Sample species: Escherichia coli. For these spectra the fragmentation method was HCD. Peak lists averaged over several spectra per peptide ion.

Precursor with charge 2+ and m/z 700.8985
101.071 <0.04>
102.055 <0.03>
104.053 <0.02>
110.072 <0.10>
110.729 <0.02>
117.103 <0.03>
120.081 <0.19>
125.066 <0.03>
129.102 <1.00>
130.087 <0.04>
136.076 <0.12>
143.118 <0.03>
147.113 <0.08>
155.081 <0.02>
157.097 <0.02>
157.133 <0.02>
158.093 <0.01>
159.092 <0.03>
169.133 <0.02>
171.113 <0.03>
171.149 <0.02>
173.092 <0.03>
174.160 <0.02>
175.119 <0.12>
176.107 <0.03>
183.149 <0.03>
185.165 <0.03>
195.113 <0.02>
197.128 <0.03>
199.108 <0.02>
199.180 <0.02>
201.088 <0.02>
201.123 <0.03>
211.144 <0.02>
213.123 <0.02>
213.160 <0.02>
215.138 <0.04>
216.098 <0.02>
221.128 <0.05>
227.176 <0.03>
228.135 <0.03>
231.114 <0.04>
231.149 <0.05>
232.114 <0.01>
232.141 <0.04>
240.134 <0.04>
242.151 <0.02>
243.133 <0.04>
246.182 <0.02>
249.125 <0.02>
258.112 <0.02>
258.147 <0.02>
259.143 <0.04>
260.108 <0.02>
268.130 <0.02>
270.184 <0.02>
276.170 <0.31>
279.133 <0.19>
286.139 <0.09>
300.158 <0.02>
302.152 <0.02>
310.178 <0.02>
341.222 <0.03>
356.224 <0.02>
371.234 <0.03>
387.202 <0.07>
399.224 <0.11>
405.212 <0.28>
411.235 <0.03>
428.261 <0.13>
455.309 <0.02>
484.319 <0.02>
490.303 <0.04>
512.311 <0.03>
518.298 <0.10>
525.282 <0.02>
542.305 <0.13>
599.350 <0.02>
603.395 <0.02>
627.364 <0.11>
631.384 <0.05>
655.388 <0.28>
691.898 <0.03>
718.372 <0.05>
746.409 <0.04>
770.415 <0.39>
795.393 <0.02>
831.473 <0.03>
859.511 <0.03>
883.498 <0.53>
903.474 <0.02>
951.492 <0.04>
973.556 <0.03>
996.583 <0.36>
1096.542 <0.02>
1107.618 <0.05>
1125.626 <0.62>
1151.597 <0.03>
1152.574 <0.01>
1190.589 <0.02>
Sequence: FKEILDINPVGR
Match confidence: near certain
Modified residues: none
Elemental formula: C64H105N17O18
Bond coverage: 10 of 11
Protein: Glycolate oxidase subunit GlcD (glcD, P0AEP9)
Residues: 109-120
Species: Escherichia coli
Labelled peaks:
* 102.055 = Imm-E
* 120.081 = Imm-F
* 129.102 = internal VG-CO
* 157.097 = internal VG
* 158.093 = y(1)-NH3
* 169.133 = internal PV-CO
* 175.119 = y(1)
* 197.128 = internal PV
* 199.180 = internal IL-CO
* 215.138 = internal EI-CO
* 227.176 = internal IL
* 228.135 = internal IN
* 232.141 = y(2)
* 240.134 = internal KE-H2O
* 243.133 = internal EI
* 258.147 = internal KE
* 259.143 = b(2)-NH3
* 276.170 = b(2)
* 356.224 = internal EIL
* 371.234 = internal KEI
* 387.202 = b(3)-H2O
* 405.212 = b(3)
* 411.235 = y(4)-NH3
* 428.261 = y(4)
* 484.319 = internal KEIL
* 490.303 = a(4)
* 518.298 = b(4)
* 525.282 = y(5)-NH3
* 542.305 = y(5)
* 603.395 = a(5)
* 627.364 = y(11)^2+
* 631.384 = b(5)
* 655.388 = y(6)
* 691.898 = precursor-H2O^2+
* 746.409 = b(6)
* 770.415 = y(7)
* 883.498 = y(8)
* 996.583 = y(9)
* 1107.618 = y(10)-H2O
* 1125.626 = y(10)